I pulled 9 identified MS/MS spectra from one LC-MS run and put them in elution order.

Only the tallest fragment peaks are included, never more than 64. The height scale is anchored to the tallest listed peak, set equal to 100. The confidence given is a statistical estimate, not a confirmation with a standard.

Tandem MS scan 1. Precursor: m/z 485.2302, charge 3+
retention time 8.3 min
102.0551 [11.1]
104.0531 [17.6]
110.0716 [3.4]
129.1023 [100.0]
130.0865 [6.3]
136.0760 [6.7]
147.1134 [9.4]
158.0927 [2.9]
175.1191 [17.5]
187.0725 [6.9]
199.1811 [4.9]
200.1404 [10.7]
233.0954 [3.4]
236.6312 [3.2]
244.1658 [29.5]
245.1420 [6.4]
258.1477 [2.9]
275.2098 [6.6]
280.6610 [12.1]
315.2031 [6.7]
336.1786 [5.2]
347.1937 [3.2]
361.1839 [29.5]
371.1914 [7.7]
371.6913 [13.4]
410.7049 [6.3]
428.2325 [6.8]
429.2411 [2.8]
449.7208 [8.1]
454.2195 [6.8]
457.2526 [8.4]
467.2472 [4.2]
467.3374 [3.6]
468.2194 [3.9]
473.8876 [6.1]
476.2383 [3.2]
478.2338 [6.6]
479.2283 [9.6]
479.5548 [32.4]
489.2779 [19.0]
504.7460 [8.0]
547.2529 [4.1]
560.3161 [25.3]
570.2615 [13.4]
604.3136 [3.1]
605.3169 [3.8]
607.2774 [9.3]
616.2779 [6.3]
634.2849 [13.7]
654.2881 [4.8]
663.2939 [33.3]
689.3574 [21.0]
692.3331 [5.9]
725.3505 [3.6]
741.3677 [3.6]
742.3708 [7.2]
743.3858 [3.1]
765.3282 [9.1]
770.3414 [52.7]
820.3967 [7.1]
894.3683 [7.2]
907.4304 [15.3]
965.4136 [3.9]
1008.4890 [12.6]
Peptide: KGEMTSMEAKGER
Confidence: 0.99
Mods: none
Calculated monoisotopic mass: 1452.6701 Da
Precursor mass error: -0.9 ppm
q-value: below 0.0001
From protein: Large ribosomal subunit assembly factor BipA (bipA, F0RG99)
Precursor neutral mass: 1452.669 Da
Order not shown by the fragments: G2-E3, G11-E12
Peaks accounted for:
* 102.0551 = immonium E
* 104.0531 = immonium M
* 158.0927 = y1-NH3
* 175.1191 = y1
* 187.0725 = internal GE
* 233.0954 = internal MT
* 236.6312 = y4-NH3++
* 245.1420 = y4++
* 280.6610 = y5++
* 336.1786 = y6-H2O++
* 361.1839 = y3
* 410.7049 = y7++
* 454.2195 = y8++
* 479.2283 = p-H2O+++
* 479.5548 = p-NH3+++
* 489.2779 = y4
* 504.7460 = y9++
* 547.2529 = b5
* 560.3161 = y5
* 570.2615 = y10++
* 616.2779 = b6-H2O
* 634.2849 = b6
* 654.2881 = y12-H2O++
* 663.2939 = y12++
* 689.3574 = y6
* 765.3282 = b7
* 820.3967 = y7
* 894.3683 = b8
* 907.4304 = y8
* 965.4136 = b9
* 1008.4890 = y9
Likely co-fragmented peptide: AKYEMAEK [z=2] - y1 147.1134, b2 200.1404, y3 347.1937, y4 478.2338, y5 607.2774, y6 770.3414

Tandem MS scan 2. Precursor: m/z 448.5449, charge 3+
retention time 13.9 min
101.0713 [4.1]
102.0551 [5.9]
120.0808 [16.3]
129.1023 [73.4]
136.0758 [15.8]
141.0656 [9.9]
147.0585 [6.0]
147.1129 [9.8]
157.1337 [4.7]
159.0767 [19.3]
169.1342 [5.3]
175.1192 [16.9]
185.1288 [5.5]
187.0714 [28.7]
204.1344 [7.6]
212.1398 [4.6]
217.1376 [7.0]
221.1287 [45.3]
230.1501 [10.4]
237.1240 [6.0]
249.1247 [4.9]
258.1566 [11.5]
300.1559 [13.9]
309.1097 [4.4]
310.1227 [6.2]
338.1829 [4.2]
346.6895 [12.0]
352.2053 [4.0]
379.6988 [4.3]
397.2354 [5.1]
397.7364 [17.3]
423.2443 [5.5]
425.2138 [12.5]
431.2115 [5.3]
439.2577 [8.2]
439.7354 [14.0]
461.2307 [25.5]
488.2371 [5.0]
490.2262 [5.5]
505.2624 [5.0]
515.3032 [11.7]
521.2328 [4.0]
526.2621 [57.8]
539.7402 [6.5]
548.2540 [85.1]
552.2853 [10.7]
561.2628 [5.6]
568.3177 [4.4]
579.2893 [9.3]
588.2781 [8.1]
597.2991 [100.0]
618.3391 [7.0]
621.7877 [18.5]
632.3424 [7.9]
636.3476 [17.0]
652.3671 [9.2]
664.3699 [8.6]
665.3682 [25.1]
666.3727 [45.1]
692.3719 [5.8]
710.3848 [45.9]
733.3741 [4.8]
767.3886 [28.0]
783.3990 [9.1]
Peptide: TFC[+71.0371]YQDSPRR
Confidence: 0.90
From protein: succinate dehydrogenase (Celly_1407, F0RHX0)
Precursor neutral mass: 1342.613 Da
Peaks accounted for:
* 101.0713 = immonium Q
* 120.0808 = immonium F
* 136.0758 = immonium Y
* 175.1192 = y1
* 221.1287 = a2
* 249.1247 = b2
* 258.1566 = y4++
* 379.6988 = y6++
* 461.2307 = y7++
* 515.3032 = y4
* 539.7402 = y8-NH3++
* 548.2540 = y8++
* 621.7877 = y9++

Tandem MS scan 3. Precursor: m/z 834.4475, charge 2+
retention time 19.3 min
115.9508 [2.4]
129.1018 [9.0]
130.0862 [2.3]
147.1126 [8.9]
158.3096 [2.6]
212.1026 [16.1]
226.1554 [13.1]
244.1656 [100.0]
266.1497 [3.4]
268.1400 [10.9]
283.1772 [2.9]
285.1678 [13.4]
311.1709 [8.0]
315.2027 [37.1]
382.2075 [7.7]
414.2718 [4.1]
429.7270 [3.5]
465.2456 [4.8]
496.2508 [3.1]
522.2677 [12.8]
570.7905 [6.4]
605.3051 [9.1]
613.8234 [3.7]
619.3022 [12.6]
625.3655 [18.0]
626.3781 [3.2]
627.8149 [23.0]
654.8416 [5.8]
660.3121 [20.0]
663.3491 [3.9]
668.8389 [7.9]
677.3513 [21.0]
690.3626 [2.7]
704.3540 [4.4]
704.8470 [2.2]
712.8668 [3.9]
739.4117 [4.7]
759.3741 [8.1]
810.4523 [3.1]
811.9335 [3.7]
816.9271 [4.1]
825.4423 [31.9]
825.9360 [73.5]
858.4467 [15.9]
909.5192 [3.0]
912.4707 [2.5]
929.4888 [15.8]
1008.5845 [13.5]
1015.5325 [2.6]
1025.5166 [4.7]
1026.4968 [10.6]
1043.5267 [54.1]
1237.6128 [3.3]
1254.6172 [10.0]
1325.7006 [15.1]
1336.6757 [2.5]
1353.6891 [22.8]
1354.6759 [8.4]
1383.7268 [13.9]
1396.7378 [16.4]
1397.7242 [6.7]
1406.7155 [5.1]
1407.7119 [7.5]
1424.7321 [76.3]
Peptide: QRPYDVVANPNVAPK
Confidence: 0.99
Mods: none
Calculated monoisotopic mass: 1666.8791 Da
Precursor mass error: +0.8 ppm
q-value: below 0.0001
From protein: Na(+)-translocating NADH-quinone reductase subunit A (nqrA, F0RB65)
Precursor neutral mass: 1666.880 Da
Order not shown by the fragments: Q1-R2, P3-D5
Peaks accounted for:
* 129.1018 = y1-H2O
* 130.0862 = y1-NH3
* 147.1126 = y1
* 212.1026 = internal NP
* 226.1554 = y2-H2O
* 244.1656 = y2
* 268.1400 = b2-NH3
* 285.1678 = b2
* 311.1709 = internal PNV
* 315.2027 = y3
* 382.2075 = internal VANP
* 414.2718 = y4
* 429.7270 = b7++
* 465.2456 = b8++
* 522.2677 = b9++
* 570.7905 = b10++
* 619.3022 = b11-NH3++
* 625.3655 = y6
* 627.8149 = b11++
* 660.3121 = b5
* 668.8389 = b12-NH3++
* 677.3513 = b12++
* 704.3540 = b13-NH3++
* 712.8668 = b13++
* 739.4117 = y7
* 759.3741 = b6
* 810.4523 = y8
* 825.4423 = p-H2O++
* 825.9360 = p-NH3++
* 858.4467 = b7
* 909.5192 = y9
* 929.4888 = b8
* 1008.5845 = y10
* 1015.5325 = a9
* 1025.5166 = b9-H2O
* 1026.4968 = b9-NH3
* 1043.5267 = b9
* 1254.6172 = b11
* 1325.7006 = a12
* 1336.6757 = b12-NH3
* 1353.6891 = b12
* 1383.7268 = y13
* 1396.7378 = a13
* 1406.7155 = b13-H2O
* 1407.7119 = b13-NH3
* 1424.7321 = b13

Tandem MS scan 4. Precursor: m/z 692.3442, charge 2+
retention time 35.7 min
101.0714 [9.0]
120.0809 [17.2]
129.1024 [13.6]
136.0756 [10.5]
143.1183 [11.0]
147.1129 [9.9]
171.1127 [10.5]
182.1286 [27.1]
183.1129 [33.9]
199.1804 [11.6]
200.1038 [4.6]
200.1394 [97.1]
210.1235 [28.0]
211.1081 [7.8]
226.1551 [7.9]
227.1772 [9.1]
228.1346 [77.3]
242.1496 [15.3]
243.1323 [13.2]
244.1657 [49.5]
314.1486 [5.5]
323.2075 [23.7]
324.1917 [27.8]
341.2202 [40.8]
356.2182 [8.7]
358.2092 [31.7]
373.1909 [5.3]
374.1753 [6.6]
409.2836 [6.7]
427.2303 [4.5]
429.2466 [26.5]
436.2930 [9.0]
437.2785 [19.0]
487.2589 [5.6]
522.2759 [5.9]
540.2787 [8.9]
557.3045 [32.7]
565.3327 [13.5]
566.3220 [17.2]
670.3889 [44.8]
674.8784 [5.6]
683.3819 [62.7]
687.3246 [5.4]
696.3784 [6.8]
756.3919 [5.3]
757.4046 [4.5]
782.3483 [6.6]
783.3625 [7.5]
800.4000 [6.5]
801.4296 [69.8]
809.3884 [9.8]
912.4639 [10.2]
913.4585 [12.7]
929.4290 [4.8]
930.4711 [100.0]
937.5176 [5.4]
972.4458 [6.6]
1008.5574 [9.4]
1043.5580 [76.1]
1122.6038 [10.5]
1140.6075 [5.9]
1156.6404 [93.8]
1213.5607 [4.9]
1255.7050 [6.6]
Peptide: GIAVNFGQMDFGK
Confidence: 0.90
Mods: none
Calculated monoisotopic mass: 1382.6653 Da
Precursor mass error: +6.2 ppm
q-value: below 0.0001
From protein: Energy transducer TonB (Celly_2041, F0RDV2)
Precursor neutral mass: 1382.674 Da
Order not shown by the fragments: G1-I2, N5-F6, G7-G12
Peaks accounted for:
* 101.0714 = immonium Q
* 120.0809 = immonium F
* 129.1024 = y1-H2O
* 143.1183 = a2
* 147.1129 = y1
* 171.1127 = b2
* 242.1496 = b3
* 323.2075 = b4-H2O
* 341.2202 = b4
* 782.3483 = y7
* 1213.5607 = y11
Likely co-fragmented peptide: QVLLEMLQANPK [z=2] - b2 228.1346, y2 244.1657, y3 358.2092, y4 429.2466, y5 557.3045, y6 670.3889, y7 801.4296, y8 930.4711, y9 1043.5580, b10 1140.6075, y10 1156.6404, y11 1255.7050

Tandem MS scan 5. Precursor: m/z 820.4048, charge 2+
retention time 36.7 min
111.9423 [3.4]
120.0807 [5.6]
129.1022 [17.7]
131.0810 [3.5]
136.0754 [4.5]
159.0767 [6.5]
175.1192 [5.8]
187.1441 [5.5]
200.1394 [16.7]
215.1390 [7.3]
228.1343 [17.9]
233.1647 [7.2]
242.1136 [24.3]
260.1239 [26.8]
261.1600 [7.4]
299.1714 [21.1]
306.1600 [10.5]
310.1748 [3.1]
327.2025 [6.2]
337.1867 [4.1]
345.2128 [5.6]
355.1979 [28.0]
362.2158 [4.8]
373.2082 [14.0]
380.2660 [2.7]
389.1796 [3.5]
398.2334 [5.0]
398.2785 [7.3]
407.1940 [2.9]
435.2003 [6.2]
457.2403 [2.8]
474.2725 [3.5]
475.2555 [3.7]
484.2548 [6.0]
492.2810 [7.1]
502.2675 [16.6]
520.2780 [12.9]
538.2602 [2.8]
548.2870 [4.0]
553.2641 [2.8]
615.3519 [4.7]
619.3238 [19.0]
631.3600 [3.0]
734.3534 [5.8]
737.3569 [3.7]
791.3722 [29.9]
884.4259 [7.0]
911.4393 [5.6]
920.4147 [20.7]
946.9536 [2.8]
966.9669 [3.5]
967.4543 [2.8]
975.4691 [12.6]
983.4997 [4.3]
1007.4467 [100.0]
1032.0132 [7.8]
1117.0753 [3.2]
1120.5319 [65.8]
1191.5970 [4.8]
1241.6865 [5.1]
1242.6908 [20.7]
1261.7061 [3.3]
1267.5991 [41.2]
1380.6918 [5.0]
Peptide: SATLFISEGDALEMR
Confidence: 0.99
Mods: none
Calculated monoisotopic mass: 1638.7923 Da
Precursor mass error: +1.7 ppm
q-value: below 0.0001
From protein: Amidohydrolase 3 (Celly_0273, F0RH70)
Precursor neutral mass: 1638.795 Da
Order not shown by the fragments: S1-A2
Peaks accounted for:
* 120.0807 = immonium F
* 131.0810 = a2
* 159.0767 = b2
* 175.1192 = y1
* 187.1441 = internal TL-CO
* 215.1390 = internal TL
* 233.1647 = internal LF-CO
* 242.1136 = b3-H2O
* 260.1239 = b3
* 261.1600 = internal LF
* 306.1600 = y2
* 345.2128 = a4
* 355.1979 = b4-H2O
* 373.2082 = b4
* 435.2003 = y3
* 492.2810 = a5
* 502.2675 = b5-H2O
* 520.2780 = b5
* 548.2870 = y4
* 615.3519 = b6-H2O
* 619.3238 = y5
* 734.3534 = y6
* 791.3722 = y7
* 920.4147 = y8
* 1007.4467 = y9
* 1120.5319 = y10
* 1267.5991 = y11
* 1380.6918 = y12
Likely co-fragmented peptide: NIAVIGAGTMGNGIAHVFAQNNYK [z=3] - b2 228.1343, b3 299.1714, y2 310.1748, y4 538.2602, y6 737.3569, y7 884.4259, y8 983.4997, y10 1191.5970

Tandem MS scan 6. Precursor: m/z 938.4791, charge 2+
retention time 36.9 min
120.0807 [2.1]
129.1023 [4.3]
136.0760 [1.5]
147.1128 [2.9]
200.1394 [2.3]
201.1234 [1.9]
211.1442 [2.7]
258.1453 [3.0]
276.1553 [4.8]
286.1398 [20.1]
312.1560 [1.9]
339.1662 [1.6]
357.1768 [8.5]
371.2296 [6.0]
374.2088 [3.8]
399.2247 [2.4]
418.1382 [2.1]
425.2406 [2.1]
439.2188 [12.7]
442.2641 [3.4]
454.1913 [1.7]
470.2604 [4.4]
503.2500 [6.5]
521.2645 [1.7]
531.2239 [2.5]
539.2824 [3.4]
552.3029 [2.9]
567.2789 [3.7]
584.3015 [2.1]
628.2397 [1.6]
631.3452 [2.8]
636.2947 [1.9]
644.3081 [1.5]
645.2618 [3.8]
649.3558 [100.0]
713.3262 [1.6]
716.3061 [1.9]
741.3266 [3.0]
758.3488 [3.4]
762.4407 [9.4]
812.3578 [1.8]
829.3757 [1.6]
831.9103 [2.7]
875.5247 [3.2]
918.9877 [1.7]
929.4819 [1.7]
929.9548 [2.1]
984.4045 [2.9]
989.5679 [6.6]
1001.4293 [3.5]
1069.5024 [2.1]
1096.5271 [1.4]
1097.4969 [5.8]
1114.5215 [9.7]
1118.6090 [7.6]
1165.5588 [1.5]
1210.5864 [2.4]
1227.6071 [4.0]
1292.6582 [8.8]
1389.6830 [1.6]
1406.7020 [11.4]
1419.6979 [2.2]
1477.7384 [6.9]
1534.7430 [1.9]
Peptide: LGDLANC[+71.0371]ENLIPLYEK
Confidence: 0.90
From protein: TPR domain protein (Celly_0800, F0RCF5)
Precursor neutral mass: 1874.944 Da
Peaks accounted for:
* 129.1023 = y1-H2O
* 136.0760 = immonium Y
* 147.1128 = y1
* 211.1442 = internal IP
* 258.1453 = a3
* 276.1553 = y2
* 286.1398 = b3
* 339.1662 = internal ENL-H2O
* 357.1768 = internal ENL
* 371.2296 = a4
* 374.2088 = internal PLY
* 399.2247 = b4
* 418.1382 = internal NC[+71.0371]E
* 439.2188 = y3
* 442.2641 = a5
* 470.2604 = b5
* 503.2500 = internal PLYE
* 531.2239 = internal C[+71.0371]ENL
* 552.3029 = y4
* 567.2789 = b6-NH3
* 584.3015 = b6
* 631.3452 = y5-H2O
* 649.3558 = y5
* 741.3266 = b7-NH3
* 758.3488 = b7
* 762.4407 = y6
* 875.5247 = y7
* 929.4819 = p-H2O++
* 984.4045 = b9-NH3
* 989.5679 = y8
* 1001.4293 = b9
* 1097.4969 = b10-NH3
* 1114.5215 = b10
* 1118.6090 = y9
* 1210.5864 = b11-NH3
* 1227.6071 = b11
* 1292.6582 = y10
* 1389.6830 = y11-NH3
* 1406.7020 = y11
* 1477.7384 = y12

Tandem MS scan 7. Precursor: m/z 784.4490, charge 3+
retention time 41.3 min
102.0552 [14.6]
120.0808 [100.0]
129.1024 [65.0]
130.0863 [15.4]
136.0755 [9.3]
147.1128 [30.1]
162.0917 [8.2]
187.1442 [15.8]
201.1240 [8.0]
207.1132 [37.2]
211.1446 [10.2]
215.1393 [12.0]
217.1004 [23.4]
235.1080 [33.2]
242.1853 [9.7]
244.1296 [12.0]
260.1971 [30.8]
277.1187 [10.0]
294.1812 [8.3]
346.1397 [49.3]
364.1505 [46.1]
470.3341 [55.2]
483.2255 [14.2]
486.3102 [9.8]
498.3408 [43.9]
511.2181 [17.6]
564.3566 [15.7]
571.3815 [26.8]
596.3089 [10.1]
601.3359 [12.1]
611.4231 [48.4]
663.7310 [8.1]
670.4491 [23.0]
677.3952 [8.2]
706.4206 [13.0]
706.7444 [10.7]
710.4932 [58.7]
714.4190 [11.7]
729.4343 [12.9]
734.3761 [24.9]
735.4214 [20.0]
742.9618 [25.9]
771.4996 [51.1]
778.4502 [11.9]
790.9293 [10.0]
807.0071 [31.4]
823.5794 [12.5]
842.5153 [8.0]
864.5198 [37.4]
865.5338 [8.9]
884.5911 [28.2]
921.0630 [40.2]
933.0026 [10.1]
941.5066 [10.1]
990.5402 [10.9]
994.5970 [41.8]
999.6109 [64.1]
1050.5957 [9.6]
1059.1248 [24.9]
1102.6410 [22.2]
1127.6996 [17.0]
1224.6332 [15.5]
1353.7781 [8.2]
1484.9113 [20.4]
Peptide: FSEFLDKPFLKDLTVTPIIK
Confidence: 0.99
Mods: none
Calculated monoisotopic mass: 2350.3188 Da
Precursor mass error: +2.7 ppm
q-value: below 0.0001
From protein: UspA domain-containing protein (Celly_2212, F0RFQ8)
Precursor neutral mass: 2350.325 Da
Order not shown by the fragments: P8-L10
Peaks accounted for:
* 102.0552 = immonium E
* 120.0808 = immonium F
* 129.1024 = y1-H2O
* 130.0863 = y1-NH3
* 147.1128 = y1
* 187.1442 = y3++
* 201.1240 = internal TV
* 207.1132 = a2
* 211.1446 = internal PI
* 215.1393 = internal LT
* 217.1004 = b2-H2O
* 235.1080 = b2
* 242.1853 = y2-H2O
* 244.1296 = internal DK
* 260.1971 = y2
* 277.1187 = internal EF
* 346.1397 = b3-H2O
* 364.1505 = b3
* 470.3341 = y4
* 483.2255 = a4
* 486.3102 = internal KPFL
* 511.2181 = b4
* 564.3566 = y10++
* 571.3815 = y5
* 601.3359 = internal PFLKD
* 670.4491 = y6
* 714.4190 = internal PFLKDL
* 734.3761 = b12++
* 735.4214 = y19+++
* 742.9618 = y13++
* 771.4996 = y7
* 778.4502 = p-H2O+++
* 790.9293 = b13++
* 807.0071 = y14++
* 864.5198 = y15++
* 884.5911 = y8
* 921.0630 = y16++
* 941.5066 = b16++
* 994.5970 = y17++
* 999.6109 = y9
* 1050.5957 = y18-NH3++
* 1059.1248 = y18++
* 1102.6410 = y19++
* 1127.6996 = y10
* 1224.6332 = b10
* 1484.9113 = y13

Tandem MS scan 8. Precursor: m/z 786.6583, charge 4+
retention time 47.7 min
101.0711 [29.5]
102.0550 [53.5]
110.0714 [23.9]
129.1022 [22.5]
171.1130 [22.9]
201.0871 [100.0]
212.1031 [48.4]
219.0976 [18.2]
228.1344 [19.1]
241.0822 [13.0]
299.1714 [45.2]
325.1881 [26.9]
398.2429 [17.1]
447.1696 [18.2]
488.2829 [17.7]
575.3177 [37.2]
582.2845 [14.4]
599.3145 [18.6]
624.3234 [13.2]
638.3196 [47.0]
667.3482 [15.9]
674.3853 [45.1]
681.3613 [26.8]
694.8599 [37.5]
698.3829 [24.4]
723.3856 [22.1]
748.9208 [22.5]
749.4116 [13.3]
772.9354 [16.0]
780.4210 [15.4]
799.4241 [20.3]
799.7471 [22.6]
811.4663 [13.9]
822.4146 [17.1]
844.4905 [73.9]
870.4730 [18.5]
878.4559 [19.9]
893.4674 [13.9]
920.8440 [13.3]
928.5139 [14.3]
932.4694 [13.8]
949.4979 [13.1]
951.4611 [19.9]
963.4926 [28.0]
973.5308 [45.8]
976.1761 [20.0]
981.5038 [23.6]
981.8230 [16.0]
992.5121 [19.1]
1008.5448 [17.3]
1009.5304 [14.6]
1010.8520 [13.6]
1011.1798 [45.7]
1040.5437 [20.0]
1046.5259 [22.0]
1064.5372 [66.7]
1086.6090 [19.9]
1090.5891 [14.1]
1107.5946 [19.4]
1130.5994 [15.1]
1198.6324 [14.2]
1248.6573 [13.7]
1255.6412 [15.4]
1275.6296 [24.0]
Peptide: IGQVVEHEATPNILGMVNKVEHLVSTEEA
Confidence: 0.90
Mods: none
Calculated monoisotopic mass: 3142.5969 Da
Precursor mass error: +2.3 ppm
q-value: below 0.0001
From protein: Large ribosomal subunit protein uL30 (rpmD, F0RF10)
Precursor neutral mass: 3142.604 Da
Order not shown by the fragments: V5-A9, P11-N12, L14-H22, L23-E27, E28-A29
Peaks accounted for:
* 101.0711 = immonium Q
* 102.0550 = immonium E
* 110.0714 = immonium H
* 171.1130 = b2
* 201.0871 = y2-H2O
* 219.0976 = y2
* 299.1714 = b3
* 325.1881 = internal PNI
* 398.2429 = b4
* 447.1696 = internal STEE
* 638.3196 = b12++
* 694.8599 = b13++
* 799.4241 = b22+++
* 878.4559 = y16++
* 963.4926 = b9
* 1010.8520 = y28+++
* 1011.1798 = y28+++ M+1
* 1040.5437 = y19++
* 1046.5259 = b10-H2O
* 1064.5372 = b10
* 1198.6324 = b22++
* 1275.6296 = b12

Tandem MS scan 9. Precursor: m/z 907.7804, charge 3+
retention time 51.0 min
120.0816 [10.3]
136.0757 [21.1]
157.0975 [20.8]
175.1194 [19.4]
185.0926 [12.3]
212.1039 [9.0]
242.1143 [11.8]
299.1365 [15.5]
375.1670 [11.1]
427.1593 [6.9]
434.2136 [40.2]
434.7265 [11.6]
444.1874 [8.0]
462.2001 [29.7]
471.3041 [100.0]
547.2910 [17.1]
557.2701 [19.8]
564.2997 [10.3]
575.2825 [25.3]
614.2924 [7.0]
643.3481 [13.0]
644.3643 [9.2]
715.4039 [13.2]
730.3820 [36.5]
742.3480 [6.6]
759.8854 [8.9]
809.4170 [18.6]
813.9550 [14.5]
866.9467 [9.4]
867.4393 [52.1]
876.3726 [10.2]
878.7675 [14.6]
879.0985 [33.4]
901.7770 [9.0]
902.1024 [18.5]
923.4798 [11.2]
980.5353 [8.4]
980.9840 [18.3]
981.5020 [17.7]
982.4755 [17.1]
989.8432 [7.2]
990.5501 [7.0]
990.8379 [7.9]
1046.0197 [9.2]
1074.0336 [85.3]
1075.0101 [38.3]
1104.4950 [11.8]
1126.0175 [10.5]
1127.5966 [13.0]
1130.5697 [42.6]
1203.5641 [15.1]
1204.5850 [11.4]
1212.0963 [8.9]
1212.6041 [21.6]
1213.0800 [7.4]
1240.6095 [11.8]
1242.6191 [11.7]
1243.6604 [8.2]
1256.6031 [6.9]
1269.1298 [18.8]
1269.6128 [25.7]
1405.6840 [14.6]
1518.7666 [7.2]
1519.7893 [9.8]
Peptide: SPGGYLGEDIDVLYDFIHSGDPAKR
Confidence: 0.99
Mods: none
Calculated monoisotopic mass: 2720.3082 Da
Precursor mass error: +4.1 ppm
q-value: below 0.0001
From protein: Xaa-Pro dipeptidyl-peptidase (Celly_2678, F0RAD2)
Precursor neutral mass: 2720.319 Da
Order not shown by the fragments: G7-E8, G20-D21, P22-K24
Peaks accounted for:
* 120.0816 = immonium F
* 136.0757 = immonium Y
* 157.0975 = a2
* 175.1194 = y1
* 185.0926 = b2
* 212.1039 = internal PGG
* 242.1143 = b3
* 299.1365 = b4
* 375.1670 = internal PGGY
* 444.1874 = b5-H2O
* 462.2001 = b5
* 471.3041 = y4
* 547.2910 = a6
* 557.2701 = b6-H2O
* 564.2997 = y10++
* 575.2825 = b6
* 614.2924 = b7-H2O
* 643.3481 = y6
* 730.3820 = y7
* 759.8854 = y13++
* 809.4170 = y14++
* 866.9467 = y15++
* 867.4393 = y8
* 876.3726 = b9
* 878.7675 = y24+++
* 879.0985 = y24+++ M+1
* 901.7770 = p-H2O+++
* 902.1024 = p-NH3+++
* 923.4798 = y16++
* 980.5353 = y9
* 980.9840 = y17++
* 1074.0336 = y19++
* 1104.4950 = b11
* 1126.0175 = b21++
* 1127.5966 = y10
* 1130.5697 = y20++
* 1203.5641 = b12
* 1212.0963 = y21++
* 1212.6041 = y21++ M+1
* 1240.6095 = y22++
* 1242.6191 = y11
* 1269.1298 = y23++
* 1405.6840 = y12
* 1518.7666 = y13

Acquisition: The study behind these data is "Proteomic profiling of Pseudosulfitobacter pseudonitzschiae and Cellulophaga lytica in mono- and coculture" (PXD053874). Organisms in this study: Cellulophaga lytica and Pseudosulfitobacter pseudonitzschiae. Experimental condition: material: cells from agar colonies; medium: RMAR agar (1.2% agar). The protease here was trypsin. Fragmentation was carried out by HCD, with Orbitrap Exploris 480 as the instrument.